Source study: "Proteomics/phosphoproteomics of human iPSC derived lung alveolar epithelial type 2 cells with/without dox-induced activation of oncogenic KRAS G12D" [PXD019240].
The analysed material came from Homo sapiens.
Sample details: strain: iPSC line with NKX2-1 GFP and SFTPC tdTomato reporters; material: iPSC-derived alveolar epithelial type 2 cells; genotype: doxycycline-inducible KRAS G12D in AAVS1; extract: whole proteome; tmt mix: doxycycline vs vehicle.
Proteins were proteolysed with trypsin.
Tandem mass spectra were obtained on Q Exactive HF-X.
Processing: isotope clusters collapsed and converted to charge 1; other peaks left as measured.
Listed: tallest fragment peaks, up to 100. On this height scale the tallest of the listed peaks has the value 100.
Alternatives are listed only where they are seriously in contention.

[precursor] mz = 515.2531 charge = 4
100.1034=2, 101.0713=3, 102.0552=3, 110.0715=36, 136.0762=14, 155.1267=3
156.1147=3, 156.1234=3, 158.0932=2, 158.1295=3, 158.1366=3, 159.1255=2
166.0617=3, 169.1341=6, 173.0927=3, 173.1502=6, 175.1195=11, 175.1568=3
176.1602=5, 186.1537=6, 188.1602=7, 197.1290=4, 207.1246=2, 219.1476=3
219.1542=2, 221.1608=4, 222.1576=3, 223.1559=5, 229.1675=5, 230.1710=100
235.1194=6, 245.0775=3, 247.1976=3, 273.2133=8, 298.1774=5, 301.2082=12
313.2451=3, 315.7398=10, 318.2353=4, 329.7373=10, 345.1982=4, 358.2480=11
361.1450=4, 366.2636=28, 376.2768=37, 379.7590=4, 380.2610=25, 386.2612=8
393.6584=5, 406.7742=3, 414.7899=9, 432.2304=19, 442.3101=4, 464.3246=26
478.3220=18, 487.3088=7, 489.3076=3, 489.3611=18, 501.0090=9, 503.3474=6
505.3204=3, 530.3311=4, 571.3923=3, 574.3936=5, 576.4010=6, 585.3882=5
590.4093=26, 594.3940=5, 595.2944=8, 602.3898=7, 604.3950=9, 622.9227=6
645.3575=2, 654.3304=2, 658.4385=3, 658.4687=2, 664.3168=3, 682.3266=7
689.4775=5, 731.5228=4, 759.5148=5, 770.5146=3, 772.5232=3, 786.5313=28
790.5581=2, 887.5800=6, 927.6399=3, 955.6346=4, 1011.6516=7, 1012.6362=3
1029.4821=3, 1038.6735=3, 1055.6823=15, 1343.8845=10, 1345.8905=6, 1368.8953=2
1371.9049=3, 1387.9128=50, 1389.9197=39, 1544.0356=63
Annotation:
ion	m/z
y1	175.1195
y4	530.3311
y5	645.3575
y8	1029.4821
b2	432.2304
b3	595.2944
b4	682.3266
y1-NH3	158.0932
b4-H2O	664.3168
a4	654.3304
imm(E)	102.0552
imm(H)	110.0715
imm(Y)	136.0762
tag ion	230.1710
Rank 1: [TMT6plex]-SDYSPHISC[Carbamidomethyl]HDELLR
Confidence: 90%
Mods: a TMT 6/10/11-plex tag on the N-terminus and carbamidomethylation on C9
Matched intensity: 23%
Species: Homo sapiens
Observed mass: 2056.983 Da
Stretches of unproven order: S1-D2, P5-I7, S8-H10, E12-L14